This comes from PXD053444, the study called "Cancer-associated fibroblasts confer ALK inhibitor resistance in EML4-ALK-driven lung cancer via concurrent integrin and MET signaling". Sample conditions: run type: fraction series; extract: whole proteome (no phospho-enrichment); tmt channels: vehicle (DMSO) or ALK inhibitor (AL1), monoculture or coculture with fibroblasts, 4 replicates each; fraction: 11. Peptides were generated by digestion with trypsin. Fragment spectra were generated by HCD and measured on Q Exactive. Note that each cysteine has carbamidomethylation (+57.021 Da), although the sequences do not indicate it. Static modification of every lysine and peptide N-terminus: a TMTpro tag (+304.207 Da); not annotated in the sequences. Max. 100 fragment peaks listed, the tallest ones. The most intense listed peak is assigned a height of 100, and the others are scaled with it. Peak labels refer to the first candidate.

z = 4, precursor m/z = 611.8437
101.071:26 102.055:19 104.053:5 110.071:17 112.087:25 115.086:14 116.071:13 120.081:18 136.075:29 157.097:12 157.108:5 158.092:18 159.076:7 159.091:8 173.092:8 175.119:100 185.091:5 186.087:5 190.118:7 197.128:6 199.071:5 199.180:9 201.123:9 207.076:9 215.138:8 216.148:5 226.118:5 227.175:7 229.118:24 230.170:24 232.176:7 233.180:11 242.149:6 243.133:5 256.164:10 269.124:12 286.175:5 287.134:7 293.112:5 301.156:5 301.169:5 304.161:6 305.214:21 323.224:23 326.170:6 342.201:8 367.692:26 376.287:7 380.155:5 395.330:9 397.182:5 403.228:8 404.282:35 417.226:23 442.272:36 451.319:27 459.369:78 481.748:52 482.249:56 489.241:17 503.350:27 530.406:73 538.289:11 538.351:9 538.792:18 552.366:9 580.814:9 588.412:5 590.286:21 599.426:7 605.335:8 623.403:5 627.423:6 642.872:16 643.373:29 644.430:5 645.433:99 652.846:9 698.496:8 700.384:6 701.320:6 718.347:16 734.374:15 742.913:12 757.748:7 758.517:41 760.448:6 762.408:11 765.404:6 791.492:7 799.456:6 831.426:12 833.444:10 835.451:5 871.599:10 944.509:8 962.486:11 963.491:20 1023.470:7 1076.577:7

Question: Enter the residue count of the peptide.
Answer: Residues: 18.

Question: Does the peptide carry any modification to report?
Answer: No modification to report.

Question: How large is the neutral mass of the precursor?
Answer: It is 2443.346 Da, since (m/z − 1.00728) × 4 gives that value.

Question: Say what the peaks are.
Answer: 175.119 is y1 +R, 304.161 is y2 +E, 489.241 is y4 +GQ, 590.286 is y5 +T, 718.347 is y6 +Q, 831.426 is y7 +L, 944.509 is y8 +L, 642.872 is y11^2 +ALR, 700.384 is y12^2 +D, 404.282 is b1 +V, 503.350 is b2 +V, 760.448 is b4 +QE, 580.814 is b7^2 +RED, 157.108 is y1-18, 158.092 is y1-17, 287.134 is y2-17, 701.320 is y6-17, 376.287 is a1, 101.071 is immonium Q, 102.055 is immonium E, 112.087 is immonium R-17, 305.214 is whole tag

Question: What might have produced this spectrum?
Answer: VVQEREDALRLLQTGQER (confidence 0.99)